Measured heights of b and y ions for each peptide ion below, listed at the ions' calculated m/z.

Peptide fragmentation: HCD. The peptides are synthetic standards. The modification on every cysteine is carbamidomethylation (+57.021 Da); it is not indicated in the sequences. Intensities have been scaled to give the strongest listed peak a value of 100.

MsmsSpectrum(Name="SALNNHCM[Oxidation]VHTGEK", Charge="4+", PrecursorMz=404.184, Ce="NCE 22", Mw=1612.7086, mz_array=np.array([147.113, 159.076, 286.145, 333.177, 372.164, 410.178, 434.225, 448.192, 485.887, 489.875, 509.566, 557.742, 571.283, 614.763, 641.277, 671.785, 977.418]), intensity_array=np.array([2, 14, 1, 1, 1, 2, 2, 13, 100, 1, 21, 3, 1, 5, 1, 7, 1]), ion=["y1", "b2", "y5++", "y3", "y9+++", "y10+++", "y4", "y11+++", "y12+++", "b13+++", "y13+++", "y9++", "y5", "y10++", "b11++", "y11++", "y8"])

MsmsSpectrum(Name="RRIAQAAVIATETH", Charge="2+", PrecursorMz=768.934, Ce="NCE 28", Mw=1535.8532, mz_array=np.array([156.077, 257.124, 386.167, 433.770, 487.215, 490.312, 525.830, 558.252, 576.354, 640.875, 671.336, 690.883, 691.399, 866.532, 979.616, 1050.653, 1280.743]), intensity_array=np.array([67, 26, 8, 6, 14, 7, 4, 12, 11, 100, 8, 7, 64, 6, 9, 5, 9]), ion=["y1", "y2", "y3", "b8++", "y4", "b9++", "b10++", "y5", "b11++", "b12++", "y6", "y13++", "b13++", "b8", "b9", "b10", "b12"])

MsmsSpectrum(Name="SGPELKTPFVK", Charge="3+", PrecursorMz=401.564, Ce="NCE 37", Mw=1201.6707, mz_array=np.array([145.061, 147.113, 197.128, 242.114, 245.655, 246.181, 360.226, 371.156, 393.250, 416.768, 481.289, 484.240, 490.302, 529.816, 558.327, 591.350, 612.335, 713.383, 719.445, 810.436, 832.529, 961.572]), intensity_array=np.array([26, 100, 5, 3, 15, 36, 1, 4, 17, 1, 1, 3, 51, 2, 1, 13, 1, 1, 7, 1, 5, 3]), ion=["b2", "y1", "y3++", "b3", "y4++", "y2", "y6++", "b4", "y3", "y7++", "y8++", "b5", "y4", "y9++", "y10++", "y5", "b6", "b7", "y6", "b8", "y7", "y8"])

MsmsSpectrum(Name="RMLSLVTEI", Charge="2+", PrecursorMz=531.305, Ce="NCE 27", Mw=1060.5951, mz_array=np.array([132.102, 261.145, 362.192, 401.233, 401.236, 601.349, 700.417, 801.465, 930.508]), intensity_array=np.array([39, 12, 13, 23, 23, 56, 100, 59, 77]), ion=["y1", "y2", "y3", "b3", "b7++", "b5", "b6", "b7", "b8"])

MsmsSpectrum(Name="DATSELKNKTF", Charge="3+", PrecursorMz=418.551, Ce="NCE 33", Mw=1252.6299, mz_array=np.array([166.086, 187.071, 267.134, 288.119, 319.187, 375.729, 395.229, 440.250, 483.766, 509.272, 534.290, 569.809, 637.367, 750.451, 879.493, 966.525]), intensity_array=np.array([100, 36, 30, 2, 6, 19, 8, 8, 37, 14, 35, 2, 15, 11, 6, 3]), ion=["y1", "b2", "y2", "b3", "y5++", "y6++", "y3", "y7++", "y8++", "y4", "y9++", "y10++", "y5", "y6", "y7", "y8"])

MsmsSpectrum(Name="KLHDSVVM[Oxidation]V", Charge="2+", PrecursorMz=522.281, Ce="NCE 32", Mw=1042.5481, mz_array=np.array([118.086, 242.186, 265.122, 291.156, 340.690, 364.190, 379.245, 390.224, 463.742, 494.272, 581.304, 680.373, 779.441, 802.376, 926.476]), intensity_array=np.array([13, 10, 79, 2, 15, 14, 12, 61, 27, 15, 11, 75, 100, 3, 12]), ion=["y1", "b2", "y2", "b5++", "b6++", "y3", "b3", "b7++", "b8++", "b4", "b5", "b6", "b7", "y7", "b8"])

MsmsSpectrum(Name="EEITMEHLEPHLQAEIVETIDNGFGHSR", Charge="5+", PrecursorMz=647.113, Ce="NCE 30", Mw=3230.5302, mz_array=np.array([175.119, 228.619, 259.092, 262.151, 302.154, 330.664, 334.830, 387.686, 399.210, 445.199, 456.231, 501.741, 552.265, 603.300, 604.265, 616.786, 629.318, 660.321, 666.321, 707.355, 722.863, 774.364, 822.902, 829.896, 886.932, 889.391, 894.417, 943.474, 950.959, 1002.475, 1103.523]), intensity_array=np.array([27, 5, 19, 26, 6, 18, 9, 26, 20, 61, 74, 43, 51, 29, 6, 48, 9, 59, 24, 22, 5, 66, 28, 9, 23, 100, 25, 7, 9, 24, 16]), ion=["y1", "y4++", "b2", "y2", "y5++", "y6++", "y9+++", "y7++", "y3", "y8++", "y4", "y9++", "y10++", "y5", "b5", "y11++", "y17+++", "y6", "y12++", "y19+++", "y13++", "y7", "y15++", "b14++", "y16++", "y8", "b15++", "y17++", "b16++", "y9", "y10"])

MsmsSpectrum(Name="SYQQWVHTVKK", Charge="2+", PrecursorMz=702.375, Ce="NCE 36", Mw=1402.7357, mz_array=np.array([147.113, 251.103, 275.208, 374.276, 379.161, 475.324, 507.220, 612.383, 693.299, 711.451, 792.367, 897.531, 1025.589, 1030.474, 1153.648]), intensity_array=np.array([70, 78, 70, 26, 47, 72, 32, 100, 22, 73, 7, 98, 46, 7, 25]), ion=["y1", "b2", "y2", "y3", "b3", "y4", "b4", "y5", "b5", "y6", "b6", "y7", "y8", "b8", "y9"])

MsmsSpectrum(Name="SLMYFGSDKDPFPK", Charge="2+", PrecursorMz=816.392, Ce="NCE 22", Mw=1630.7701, mz_array=np.array([147.113, 201.123, 244.166, 332.164, 467.237, 488.287, 495.227, 569.282, 603.314, 642.296, 650.814, 716.334, 731.409, 743.340, 846.436, 901.376, 933.468, 990.489, 1137.557, 1144.498, 1300.621, 1388.619]), intensity_array=np.array([1, 3, 30, 6, 1, 100, 4, 2, 3, 3, 7, 11, 6, 2, 1, 2, 4, 14, 9, 89, 4, 10]), ion=["y1", "b2", "y2", "b3", "y8++", "y4", "b4", "y10++", "y5", "b5", "y11++", "y12++", "y6", "b13++", "y7", "b8", "y8", "y9", "y10", "b10", "y11", "b12"])

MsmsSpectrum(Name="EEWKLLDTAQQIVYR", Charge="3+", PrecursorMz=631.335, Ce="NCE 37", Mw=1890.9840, mz_array=np.array([175.119, 259.092, 338.182, 437.251, 550.335, 573.267, 660.370, 678.393, 686.351, 799.435, 806.452, 877.489, 978.537, 1093.564]), intensity_array=np.array([49, 7, 32, 83, 100, 5, 6, 87, 6, 6, 52, 7, 29, 6]), ion=["y1", "b2", "y2", "y3", "y4", "b4", "y11++", "y5", "b5", "b6", "y6", "y7", "y8", "y9"])

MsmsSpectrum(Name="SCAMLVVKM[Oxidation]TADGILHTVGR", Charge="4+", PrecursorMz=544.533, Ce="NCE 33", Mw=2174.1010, mz_array=np.array([175.119, 228.138, 232.140, 248.070, 285.161, 319.107, 331.209, 341.703, 426.756, 432.257, 472.254, 505.277, 538.299, 569.315, 570.312, 575.994, 619.674, 643.353, 643.830, 682.399, 707.877, 757.411, 806.946, 852.505, 863.488, 889.463, 967.532]), intensity_array=np.array([73, 25, 9, 54, 38, 36, 9, 14, 14, 69, 26, 8, 49, 100, 38, 11, 24, 33, 25, 57, 38, 36, 24, 27, 12, 12, 25]), ion=["y1", "y6+++", "y2", "b2", "y5++", "b3", "y3", "y6++", "y8++", "y4", "y13+++", "y14+++", "y15+++", "y5", "y11++", "y16+++", "y17+++", "y18+++", "y12++", "y6", "y13++", "y14++", "y15++", "y8", "y16++", "b8", "y9"])

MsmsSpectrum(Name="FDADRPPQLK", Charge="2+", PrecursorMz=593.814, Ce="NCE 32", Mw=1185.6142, mz_array=np.array([147.113, 260.197, 263.103, 334.140, 351.664, 369.735, 400.190, 449.167, 462.767, 464.220, 485.308, 520.280, 582.361, 605.268, 702.321, 738.462, 853.489, 924.526, 927.432, 1039.553, 1040.516]), intensity_array=np.array([92, 52, 83, 11, 10, 21, 5, 11, 100, 31, 6, 27, 48, 47, 8, 29, 25, 64, 97, 57, 62]), ion=["y1", "y2", "b2", "b3", "b6++", "y6++", "b7++", "b4", "y8++", "b8++", "y4", "y9++", "y5", "b5", "b6", "y6", "y7", "y8", "b8", "y9", "b9"])